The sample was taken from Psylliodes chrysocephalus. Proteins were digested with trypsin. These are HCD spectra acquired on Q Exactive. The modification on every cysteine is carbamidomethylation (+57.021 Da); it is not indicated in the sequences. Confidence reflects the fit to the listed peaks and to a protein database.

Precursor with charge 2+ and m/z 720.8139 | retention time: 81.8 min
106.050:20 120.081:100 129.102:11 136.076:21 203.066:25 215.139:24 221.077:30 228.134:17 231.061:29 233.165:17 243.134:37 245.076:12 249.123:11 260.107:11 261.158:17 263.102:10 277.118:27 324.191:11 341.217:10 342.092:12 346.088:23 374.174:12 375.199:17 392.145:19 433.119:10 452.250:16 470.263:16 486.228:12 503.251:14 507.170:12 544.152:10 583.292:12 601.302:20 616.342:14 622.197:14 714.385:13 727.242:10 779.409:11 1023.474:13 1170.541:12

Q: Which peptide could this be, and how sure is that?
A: ELVQMLFEDDDS (prob. 0.99)

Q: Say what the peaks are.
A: {"106.05": "y1", "221.08": "y2", "727.24": "y6", "243.13": "b2", "470.26": "b4", "601.30": "b5", "714.39": "b6", "203.07": "y2-H2O", "433.12": "y4-H2O", "324.19": "b3-H2O", "452.25": "b4-H2O", "583.29": "b5-H2O", "215.14": "a2", "228.13": "int. VQ", "231.06": "int. DD", "233.17": "int. LF-CO", "245.08": "int. ED", "249.12": "int. FE-CO", "260.11": "int. QM", "261.16": "int. LF", "277.12": "int. FE", "341.22": "int. LVQ", "346.09": "int. DDD", "392.15": "int. FED", "507.17": "int. FEDD", "120.08": "imm. F"}

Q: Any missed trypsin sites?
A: Zero missed sites.

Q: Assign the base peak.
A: Identity of m/z 120.081: imm. F - the immonium ion of phenylalanine.

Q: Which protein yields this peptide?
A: Thioredoxin domain-containing protein 17 (PSYICH_LOCUS2497, A0A9P0CIR8), residues 120 to 131.

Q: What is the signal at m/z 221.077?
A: The peak at m/z 221.077 belongs to y2, i.e. the last 2 residues (DS), charge 1+.